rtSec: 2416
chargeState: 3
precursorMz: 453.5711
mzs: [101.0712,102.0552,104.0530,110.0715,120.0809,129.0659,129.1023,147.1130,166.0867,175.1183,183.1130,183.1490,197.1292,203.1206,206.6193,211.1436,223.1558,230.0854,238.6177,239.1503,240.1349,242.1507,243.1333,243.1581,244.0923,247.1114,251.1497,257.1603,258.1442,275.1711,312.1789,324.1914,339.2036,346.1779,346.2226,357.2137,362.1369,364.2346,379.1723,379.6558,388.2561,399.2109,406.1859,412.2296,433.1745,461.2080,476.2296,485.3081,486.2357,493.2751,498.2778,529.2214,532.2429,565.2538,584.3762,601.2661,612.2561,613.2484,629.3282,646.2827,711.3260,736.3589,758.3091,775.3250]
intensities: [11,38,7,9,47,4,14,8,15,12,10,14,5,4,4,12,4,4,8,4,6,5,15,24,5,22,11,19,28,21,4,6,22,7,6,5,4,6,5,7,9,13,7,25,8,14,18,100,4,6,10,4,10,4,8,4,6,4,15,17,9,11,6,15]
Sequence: VM[Oxidation]VDANEVPIQK - confident, 99%
PTMs: oxidation on M2; Formula: C58H99N15O20S; Theoretical neutral mass: 1357.6912 Da; Bonds covered: 10 of 11; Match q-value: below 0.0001; Residues the ladder does not order: V1-M2
Fragment assignments:
m/z 101.0712: immonium Q
m/z 102.0552: immonium E
m/z 104.0530: immonium M
m/z 129.1023: y(1)-H2O
m/z 147.1130: y(1)
m/z 183.1130: b(2)-CH4SO
m/z 243.1581: y(4)²⁺
m/z 247.1114: b(2)
m/z 257.1603: y(2)-H2O
m/z 258.1442: y(2)-NH3
m/z 275.1711: y(2)
m/z 339.2036: PIQ internal
m/z 346.1779: b(3)
m/z 357.2137: y(6)²⁺
m/z 362.1369: M[Oxidation]VD internal
m/z 388.2561: y(3)
m/z 433.1745: M[Oxidation]VDA internal
m/z 461.2080: b(4)
m/z 485.3081: y(4)
m/z 532.2429: b(5)
m/z 584.3762: y(5)
m/z 646.2827: b(6)
m/z 711.3260: b(7)-CH4SO
m/z 758.3091: b(7)-NH3
m/z 775.3250: b(7)
Probable second peptide in the scan: HLIEQDFPGM[Oxidation]R (3+, m/z 453.56): y(1) 175.1183, b(2) 251.1497, b(3) 364.2346, y(4) 476.2296, b(4) 493.2751, b(6) 736.3589

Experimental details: The sample was sourced from Bos taurus. Sample conditions: strain: German Holstein; material: kidney cortex and medulla; medium: total mixed ration, 15% crude protein. Digest: trypsin. Measured on Q Exactive HF.